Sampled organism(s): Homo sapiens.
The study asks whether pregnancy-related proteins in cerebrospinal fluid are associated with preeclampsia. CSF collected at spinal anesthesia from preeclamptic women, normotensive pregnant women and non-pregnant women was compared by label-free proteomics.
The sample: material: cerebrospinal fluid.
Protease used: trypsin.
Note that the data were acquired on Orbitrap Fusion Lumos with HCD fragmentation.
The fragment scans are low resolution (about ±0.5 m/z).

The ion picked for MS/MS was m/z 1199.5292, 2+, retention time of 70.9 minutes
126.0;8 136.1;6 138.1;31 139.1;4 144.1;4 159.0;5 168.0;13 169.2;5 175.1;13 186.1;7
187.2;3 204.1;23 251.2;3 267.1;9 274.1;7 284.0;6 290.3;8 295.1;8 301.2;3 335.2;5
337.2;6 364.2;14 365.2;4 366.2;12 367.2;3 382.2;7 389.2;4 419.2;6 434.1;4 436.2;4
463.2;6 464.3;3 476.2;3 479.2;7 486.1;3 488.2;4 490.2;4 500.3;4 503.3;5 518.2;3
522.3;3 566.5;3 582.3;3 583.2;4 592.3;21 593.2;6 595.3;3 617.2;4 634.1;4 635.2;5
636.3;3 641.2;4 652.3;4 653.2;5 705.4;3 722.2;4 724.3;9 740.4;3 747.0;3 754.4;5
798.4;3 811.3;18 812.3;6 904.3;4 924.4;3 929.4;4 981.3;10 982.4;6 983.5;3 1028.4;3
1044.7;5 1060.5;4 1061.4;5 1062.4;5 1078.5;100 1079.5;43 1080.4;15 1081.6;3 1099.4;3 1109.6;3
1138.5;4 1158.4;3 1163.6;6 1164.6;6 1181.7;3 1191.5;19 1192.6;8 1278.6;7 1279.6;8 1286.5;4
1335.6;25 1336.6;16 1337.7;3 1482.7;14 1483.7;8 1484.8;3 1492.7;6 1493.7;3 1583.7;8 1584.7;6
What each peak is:
175.1,y1 +R
290.3,y2 +D
419.2,y3 +E
490.2,y4 +A
593.2,y5 +C
724.3,y6 +M
811.3,y7 +S
924.4,y8 +L
981.3,y9 +G
1078.5,y10 +P
1191.5,y11 +L
1278.6,y12 +S
1335.6,y13 +G
1482.7,y14 +F
1583.7,y15 +T
295.1,b2 +MY
382.2,b3 +S
595.3,b5 +VN
652.3,b6 +G
1060.5,y10-H2O
364.2,b3-H2O
463.2,b4-H2O
635.2,b6-NH3
798.4,b7-NH3
267.1,a2
136.1,imm Y
365.2,b3-H2O iso1
812.3,y7 iso1
982.4,y9 iso1
1079.5,y10 iso1
1192.6,y11 iso1
1336.6,y13 iso1
1483.7,y14 iso1
1584.7,y15 iso1
Proposed peptide: MYSVNGYTFGSLPGLSMCAEDR
Certainty: 99%
Matched intensity: 53%
Organism: Homo sapiens